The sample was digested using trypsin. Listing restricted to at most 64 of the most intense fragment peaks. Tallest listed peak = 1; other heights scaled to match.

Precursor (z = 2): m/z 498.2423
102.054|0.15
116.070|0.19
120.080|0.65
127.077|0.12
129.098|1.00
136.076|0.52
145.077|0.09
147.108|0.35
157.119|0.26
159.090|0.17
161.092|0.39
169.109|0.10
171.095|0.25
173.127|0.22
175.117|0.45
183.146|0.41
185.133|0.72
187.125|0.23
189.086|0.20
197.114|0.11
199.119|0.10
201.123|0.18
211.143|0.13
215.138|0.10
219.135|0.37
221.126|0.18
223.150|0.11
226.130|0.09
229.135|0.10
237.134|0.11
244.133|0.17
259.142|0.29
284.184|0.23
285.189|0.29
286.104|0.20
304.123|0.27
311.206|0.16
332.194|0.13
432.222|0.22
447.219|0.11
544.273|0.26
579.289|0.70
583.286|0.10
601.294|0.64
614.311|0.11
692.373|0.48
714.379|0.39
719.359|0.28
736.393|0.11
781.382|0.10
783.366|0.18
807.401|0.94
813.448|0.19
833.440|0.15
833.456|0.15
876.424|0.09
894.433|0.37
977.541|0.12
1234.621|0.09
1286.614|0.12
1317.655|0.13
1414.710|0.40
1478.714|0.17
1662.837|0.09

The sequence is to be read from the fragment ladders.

Converting the precursor at m/z 498.2423 (2+) to neutral mass gives 994.470 Da.

Reading from the C-terminal end, the y series starts at water plus a proton (19.018):
y1 175.117: +156.099 = R
y3 432.222: +257.105 = tentatively A + W, or E + Q, order unknown
y4 579.289: +147.067 = F
y5 692.373: +113.084 = L/I
y6 807.401: +115.028 = D
y7 894.433: +87.032 = S
Taking the last y ion from MH+ leaves 101.04 = T

These singly charged ions give only part of the sequence: TSDLF<gap 257.105>R. Read L as L or I.

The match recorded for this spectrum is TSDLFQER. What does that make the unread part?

257.105 = QE (calculated 257.101)
Peptide mass: 994.472 Da (calculated).

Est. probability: 0.99
Fragment matches: 102.054 E immonium, 120.080 F immonium, 161.092 a2+, 175.117 y1+, 189.086 b2+, 286.104 b3-H2O+, 432.222 y3+, 579.289 y4+, 692.373 y5+, 807.401 y6+, 876.424 y7-H2O+, 894.433 y7+